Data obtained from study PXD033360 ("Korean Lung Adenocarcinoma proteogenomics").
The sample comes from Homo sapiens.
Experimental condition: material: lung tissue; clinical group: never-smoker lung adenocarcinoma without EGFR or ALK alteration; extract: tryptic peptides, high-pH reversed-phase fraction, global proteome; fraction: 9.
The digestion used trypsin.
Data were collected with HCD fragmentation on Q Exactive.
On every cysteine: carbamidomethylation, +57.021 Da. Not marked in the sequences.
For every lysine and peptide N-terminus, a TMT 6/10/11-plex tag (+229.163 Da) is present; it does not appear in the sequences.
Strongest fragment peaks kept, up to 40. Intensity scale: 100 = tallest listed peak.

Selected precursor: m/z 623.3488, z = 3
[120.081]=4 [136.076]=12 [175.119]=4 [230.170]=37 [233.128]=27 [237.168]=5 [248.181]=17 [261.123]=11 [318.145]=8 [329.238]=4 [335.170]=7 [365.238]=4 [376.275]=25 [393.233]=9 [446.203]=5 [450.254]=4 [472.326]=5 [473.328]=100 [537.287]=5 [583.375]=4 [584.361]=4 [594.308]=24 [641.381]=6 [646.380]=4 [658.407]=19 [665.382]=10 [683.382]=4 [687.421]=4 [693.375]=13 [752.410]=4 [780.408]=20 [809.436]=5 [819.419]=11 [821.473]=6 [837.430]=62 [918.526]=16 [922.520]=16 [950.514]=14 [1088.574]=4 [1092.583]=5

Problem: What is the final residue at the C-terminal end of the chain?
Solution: Lysine, written K.

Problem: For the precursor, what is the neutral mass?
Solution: A neutral mass of 1867.025 Da follows from (m/z − 1.00728) × 3.

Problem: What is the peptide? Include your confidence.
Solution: YGSGVSGIPYGQPK
Estimated probability: 99%
Other contenders: n/a

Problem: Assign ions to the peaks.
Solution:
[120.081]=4 [?] [136.076]=12 [imm Y] [175.119]=4 [?] [230.170]=37 [whole tag] [233.128]=27 [internal PY-CO] [237.168]=5 [y2²⁺] [248.181]=17 [?] [261.123]=11 [internal PY] [318.145]=8 [internal PYG] [329.238]=4 [?] [335.170]=7 [?] [365.238]=4 [a1] [376.275]=25 [y1] [393.233]=9 [b1] [446.203]=5 [internal PYGQ] [450.254]=4 [b2] [472.326]=5 [?] [473.328]=100 [y2] [537.287]=5 [b3] [583.375]=4 [y3-H2O] [584.361]=4 [y3-NH3] [594.308]=24 [b4] [641.381]=6 [y4-NH3] [646.380]=4 [?] [658.407]=19 [y4] [665.382]=10 [a5] [683.382]=4 [?] [687.421]=4 [?] [693.375]=13 [b5] [752.410]=4 [a6] [780.408]=20 [b6] [809.436]=5 [a7] [819.419]=11 [b7-H2O] [821.473]=6 [y5] [837.430]=62 [b7] [918.526]=16 [y6] [922.520]=16 [a8] [950.514]=14 [b8] [1088.574]=4 [?] [1092.583]=5 [?]

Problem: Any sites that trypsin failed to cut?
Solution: No site was missed.

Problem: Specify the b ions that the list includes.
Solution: b1, b2, b3, b4, b5, b6, b7 and b8.

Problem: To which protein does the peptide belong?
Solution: Sialidase-1 (NEU1, Q99519), residues 242 to 255.